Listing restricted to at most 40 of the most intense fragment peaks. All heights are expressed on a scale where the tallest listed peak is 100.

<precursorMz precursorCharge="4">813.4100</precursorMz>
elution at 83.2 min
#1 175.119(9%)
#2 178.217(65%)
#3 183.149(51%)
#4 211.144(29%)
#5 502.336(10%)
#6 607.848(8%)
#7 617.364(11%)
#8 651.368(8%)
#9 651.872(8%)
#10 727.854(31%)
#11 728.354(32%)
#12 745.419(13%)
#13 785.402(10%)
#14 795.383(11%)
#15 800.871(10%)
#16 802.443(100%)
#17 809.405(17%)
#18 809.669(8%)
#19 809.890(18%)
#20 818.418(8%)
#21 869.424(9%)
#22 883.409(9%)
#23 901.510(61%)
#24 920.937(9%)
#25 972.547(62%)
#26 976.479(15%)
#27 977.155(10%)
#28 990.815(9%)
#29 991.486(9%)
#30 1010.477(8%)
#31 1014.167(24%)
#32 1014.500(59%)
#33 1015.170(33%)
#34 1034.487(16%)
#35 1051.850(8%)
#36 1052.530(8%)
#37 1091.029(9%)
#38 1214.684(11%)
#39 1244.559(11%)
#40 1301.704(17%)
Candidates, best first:
1. PLADTMRPDTLQDYFGQSK[GG]AVGQDTLLR | 0.90
Modified residues: a diglycine remnant of ubiquitin on K19
Calculated mass: 3249.6088 Da
Precursor mass error: +0.6 ppm
Intensity explained: 68%
Bond coverage: 13 of 27
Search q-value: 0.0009
Source protein: ATPase WRNIP1 (WRNIP1, Q96S55)
Protein positions: 226-253
Measured neutral mass: 3249.611 Da
Ion assignments:
y1	175.119
a2	183.149
b2	211.144
y4	502.336
y10^2	607.848
y5	617.364
y11^2	651.368
y11^2 M+1	651.872
b13^2	727.854
b13^2 M+1	728.354
y6	745.419
b7	785.402
b14-NH3^2	800.871
y7	802.443
y8	901.510
y9	972.547
b18-NH3^2	1010.477
y26^3	1014.167
y26^3 M+1	1014.500
y27^3	1051.850
y10	1214.684
y11	1301.704

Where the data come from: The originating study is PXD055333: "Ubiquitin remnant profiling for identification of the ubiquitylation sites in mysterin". This one is from Homo sapiens. Recorded for this sample: strain: HEK293T; material: cells; genotype: mysterin RING finger mutant (H4014N) overexpression; extract: K-ε-GG ubiquitin remnant peptide enrichment. The protein sample was treated with trypsin for digestion. Acquired on Orbitrap Fusion Lumos with HCD.